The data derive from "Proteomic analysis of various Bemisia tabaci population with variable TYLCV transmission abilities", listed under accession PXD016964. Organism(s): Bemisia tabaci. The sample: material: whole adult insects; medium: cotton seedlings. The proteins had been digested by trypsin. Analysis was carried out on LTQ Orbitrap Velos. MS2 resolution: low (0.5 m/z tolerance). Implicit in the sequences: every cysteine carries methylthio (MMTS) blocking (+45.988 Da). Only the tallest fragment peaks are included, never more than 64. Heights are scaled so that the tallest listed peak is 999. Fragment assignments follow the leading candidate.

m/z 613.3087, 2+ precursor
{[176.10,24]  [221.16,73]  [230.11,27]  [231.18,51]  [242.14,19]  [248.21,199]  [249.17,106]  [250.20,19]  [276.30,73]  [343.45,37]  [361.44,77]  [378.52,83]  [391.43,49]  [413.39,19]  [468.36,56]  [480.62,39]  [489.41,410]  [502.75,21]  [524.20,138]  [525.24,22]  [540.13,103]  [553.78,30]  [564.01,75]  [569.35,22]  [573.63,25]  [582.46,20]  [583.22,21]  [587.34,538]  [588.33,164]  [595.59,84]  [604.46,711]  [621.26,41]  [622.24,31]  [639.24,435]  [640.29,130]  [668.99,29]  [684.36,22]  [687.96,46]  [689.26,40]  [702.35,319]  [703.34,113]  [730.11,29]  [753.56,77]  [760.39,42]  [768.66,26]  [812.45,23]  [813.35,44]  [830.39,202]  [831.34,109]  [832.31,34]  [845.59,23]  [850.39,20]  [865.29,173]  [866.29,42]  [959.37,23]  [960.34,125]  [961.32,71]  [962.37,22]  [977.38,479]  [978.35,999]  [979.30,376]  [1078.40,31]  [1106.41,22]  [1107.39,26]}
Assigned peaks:
y2: 248.21
y5: 587.34
y6: 702.35
y7: 830.39
y8: 977.38
y8^2: 489.41
y9^2: 540.13
b4: 524.20
b5: 639.24
b7: 865.29
b8: 978.35
b9: 1106.41
y2-H2O: 230.11
y5-H2O: 569.35
y6-H2O: 684.36
y7-H2O: 812.45
y7-NH3: 813.35
y8-H2O: 959.37
b5-H2O: 621.26
a2: 221.16
b8-H2O or y8-NH3: 960.34
p-H2O^2: 604.46
b4+i: 525.24
y5+i: 588.33
b5+i: 640.29
y6+i: 703.34
y7+i: 831.34
b7+i: 866.29
b8+i: 979.30
Peptide call: FTFQDPEIKT [very high]
Calculated monoisotopic mass: 1224.6027 Da
Precursor error: +0.2 ppm
Share of listed intensity explained: 80%
Cleavages seen: 8 of 9
Organism: Bemisia tabaci
Residues whose order the peaks leave open: P6-E7